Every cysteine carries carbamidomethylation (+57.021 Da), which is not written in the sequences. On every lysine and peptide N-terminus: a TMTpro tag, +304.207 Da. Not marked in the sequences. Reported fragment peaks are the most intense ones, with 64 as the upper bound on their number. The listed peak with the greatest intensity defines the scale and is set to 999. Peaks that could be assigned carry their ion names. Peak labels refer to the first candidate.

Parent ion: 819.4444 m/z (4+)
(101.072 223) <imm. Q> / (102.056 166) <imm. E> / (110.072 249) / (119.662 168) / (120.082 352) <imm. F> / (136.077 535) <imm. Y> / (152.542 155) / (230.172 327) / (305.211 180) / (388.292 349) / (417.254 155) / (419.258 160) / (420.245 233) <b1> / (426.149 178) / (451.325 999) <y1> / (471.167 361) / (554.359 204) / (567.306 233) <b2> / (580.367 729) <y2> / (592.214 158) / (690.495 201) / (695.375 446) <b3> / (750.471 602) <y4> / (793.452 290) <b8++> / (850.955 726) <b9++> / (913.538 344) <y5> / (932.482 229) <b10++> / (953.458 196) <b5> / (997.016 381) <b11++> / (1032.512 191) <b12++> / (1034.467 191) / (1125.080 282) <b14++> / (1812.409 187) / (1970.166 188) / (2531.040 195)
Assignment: DFQEETVKDYEAGQLYGLEK
How sure: very strong, 99%
Modifications: only the fixed ones
Chemical formula: C129[13C]21H231N27[15N]6O47
Calculated monoisotopic mass: 3273.7227 Da
Matched intensity: 66%
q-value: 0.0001
Protein: La-related protein 1 (Larp1, Q6ZQ58)
Protein positions: 950-969
Protein's organism: Mus musculus
Observed mass: 3273.748 Da

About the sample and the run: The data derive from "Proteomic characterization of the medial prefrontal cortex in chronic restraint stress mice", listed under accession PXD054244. Species of origin: Mus musculus. Conditions of this sample: material: medial prefrontal cortex. Cleavage enzyme: trypsin. Spectra were acquired on Orbitrap Fusion Lumos.